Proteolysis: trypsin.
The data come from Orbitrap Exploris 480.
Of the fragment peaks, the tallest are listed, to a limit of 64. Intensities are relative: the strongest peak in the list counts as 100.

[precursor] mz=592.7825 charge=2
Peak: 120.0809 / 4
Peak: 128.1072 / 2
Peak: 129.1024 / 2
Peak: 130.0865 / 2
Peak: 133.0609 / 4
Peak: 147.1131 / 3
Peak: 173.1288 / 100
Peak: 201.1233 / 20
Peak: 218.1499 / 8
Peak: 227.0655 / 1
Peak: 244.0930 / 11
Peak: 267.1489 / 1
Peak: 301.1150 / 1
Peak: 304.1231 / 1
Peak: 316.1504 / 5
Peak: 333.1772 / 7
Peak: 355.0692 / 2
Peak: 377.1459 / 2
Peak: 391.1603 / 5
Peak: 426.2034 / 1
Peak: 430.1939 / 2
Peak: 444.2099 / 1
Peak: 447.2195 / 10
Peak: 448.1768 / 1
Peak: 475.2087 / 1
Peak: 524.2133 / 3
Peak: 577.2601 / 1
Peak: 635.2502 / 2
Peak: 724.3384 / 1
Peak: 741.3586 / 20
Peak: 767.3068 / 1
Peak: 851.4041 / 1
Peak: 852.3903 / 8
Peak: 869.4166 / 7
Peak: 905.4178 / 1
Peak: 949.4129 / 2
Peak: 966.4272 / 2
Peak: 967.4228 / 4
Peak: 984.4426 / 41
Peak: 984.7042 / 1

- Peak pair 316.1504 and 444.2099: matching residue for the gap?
  The spacing comes out at 128.0595. That corresponds to glutamine (Q), residue mass 128.0586.

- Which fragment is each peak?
  147.1131 [y1], 218.1499 [y2], 333.1772 [y3], 447.2195 [y4], 741.3586 [y6], 869.4166 [y7], 984.4426 [y8], 201.1233 [b2], 316.1504 [b3], 444.2099 [b4], 852.3903 [b7], 967.4228 [b8], 129.1024 [y1-H2O], 130.0865 [y1-NH3], 430.1939 [y4-NH3], 577.2601 [y5-NH3], 851.4041 [y7-H2O], 966.4272 [y8-H2O], 426.2034 [b4-H2O], 949.4129 [b8-H2O], 173.1288 [a2], 244.0930 [internal-DQ], 301.1150 [internal-NDA], 377.1459 [internal-FND], 391.1603 [internal-DQF], 524.2133 [internal-FFND], 120.0809 [F immonium]

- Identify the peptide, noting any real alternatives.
  SIDQFFNDAK
Confidence: 99%
Could also be: none